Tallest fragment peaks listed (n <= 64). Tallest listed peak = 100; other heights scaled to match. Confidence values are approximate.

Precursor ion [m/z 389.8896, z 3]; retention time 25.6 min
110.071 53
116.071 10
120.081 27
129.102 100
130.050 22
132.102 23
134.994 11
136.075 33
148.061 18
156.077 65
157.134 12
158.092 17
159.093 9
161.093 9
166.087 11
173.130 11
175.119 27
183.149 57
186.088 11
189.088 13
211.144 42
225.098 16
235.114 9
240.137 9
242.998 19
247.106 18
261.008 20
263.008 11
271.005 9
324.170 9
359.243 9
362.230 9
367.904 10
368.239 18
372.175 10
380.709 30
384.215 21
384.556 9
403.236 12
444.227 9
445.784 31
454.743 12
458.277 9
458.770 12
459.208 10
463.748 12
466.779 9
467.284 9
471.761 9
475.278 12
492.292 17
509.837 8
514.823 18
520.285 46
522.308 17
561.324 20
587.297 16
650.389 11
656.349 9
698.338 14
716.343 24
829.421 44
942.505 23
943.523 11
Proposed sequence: KPLLEKSHCI
How sure: secure, 99%
PTMs: none | Formula: C52H90N14O14S | Calculated mass: 1166.6482 Da | Mass error: -1.0 ppm | Cleavages seen: 9 of 9 | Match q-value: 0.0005 | Neutral mass: 1166.647 Da | Order not shown by the fragments: none
Peak identities: imm(H) at 110.071, y1 at 132.102, y2 at 235.114, y3 at 372.175, precursor-17^3 at 384.215, b8-18^2 at 458.277, b8-17^2 at 458.770, y4 at 459.208, b8^2 at 467.284, y8^2 at 471.761, y9^2 at 520.285, y5 at 587.297, y6-18 at 698.338, y6 at 716.343, y7 at 829.421, y8 at 942.505

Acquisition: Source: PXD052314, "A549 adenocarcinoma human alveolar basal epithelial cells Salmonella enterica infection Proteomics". Species listed for the study: Escherichia coli and Homo sapiens. The sample: strain: A549; material: cells. These peptides were analyzed without prior protease digestion. Spectra from Orbitrap Exploris 480, fragmentation method HCD.